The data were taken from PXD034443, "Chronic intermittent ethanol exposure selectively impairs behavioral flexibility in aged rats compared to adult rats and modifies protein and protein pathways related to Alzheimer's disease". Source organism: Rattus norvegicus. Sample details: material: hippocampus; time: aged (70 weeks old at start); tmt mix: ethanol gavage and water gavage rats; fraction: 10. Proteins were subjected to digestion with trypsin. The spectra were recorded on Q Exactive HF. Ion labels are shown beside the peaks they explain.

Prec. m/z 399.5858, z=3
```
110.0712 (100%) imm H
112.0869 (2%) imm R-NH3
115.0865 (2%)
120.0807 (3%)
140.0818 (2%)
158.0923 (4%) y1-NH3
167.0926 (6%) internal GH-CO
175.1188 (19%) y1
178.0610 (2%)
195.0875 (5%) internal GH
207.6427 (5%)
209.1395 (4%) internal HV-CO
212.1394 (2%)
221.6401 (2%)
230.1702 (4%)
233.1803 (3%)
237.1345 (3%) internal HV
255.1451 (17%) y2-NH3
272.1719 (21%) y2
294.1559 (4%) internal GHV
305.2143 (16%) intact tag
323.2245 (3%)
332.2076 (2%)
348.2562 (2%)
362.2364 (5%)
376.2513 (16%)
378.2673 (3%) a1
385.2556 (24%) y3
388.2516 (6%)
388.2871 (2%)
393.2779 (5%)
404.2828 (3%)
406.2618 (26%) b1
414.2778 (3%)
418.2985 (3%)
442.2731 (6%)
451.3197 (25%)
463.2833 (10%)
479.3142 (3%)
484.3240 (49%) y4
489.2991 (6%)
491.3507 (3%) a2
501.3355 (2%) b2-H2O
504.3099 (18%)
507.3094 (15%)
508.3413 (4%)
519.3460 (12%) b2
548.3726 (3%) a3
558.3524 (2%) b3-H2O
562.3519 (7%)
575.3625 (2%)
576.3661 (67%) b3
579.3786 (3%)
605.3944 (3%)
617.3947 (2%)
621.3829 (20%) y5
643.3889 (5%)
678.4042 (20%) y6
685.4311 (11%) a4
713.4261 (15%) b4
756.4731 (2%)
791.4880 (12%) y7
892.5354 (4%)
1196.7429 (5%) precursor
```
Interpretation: [+304.2071]-TLGHVIPR
Confidence: 99%
Modifications: a TMTpro tag on the N-terminus
Theoretical neutral mass: 1195.7362 Da
Intensity explained: 71%
Bond coverage: 7 of 7
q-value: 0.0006
Precursor neutral mass: 1195.736 Da
Residues whose order the peaks leave open: none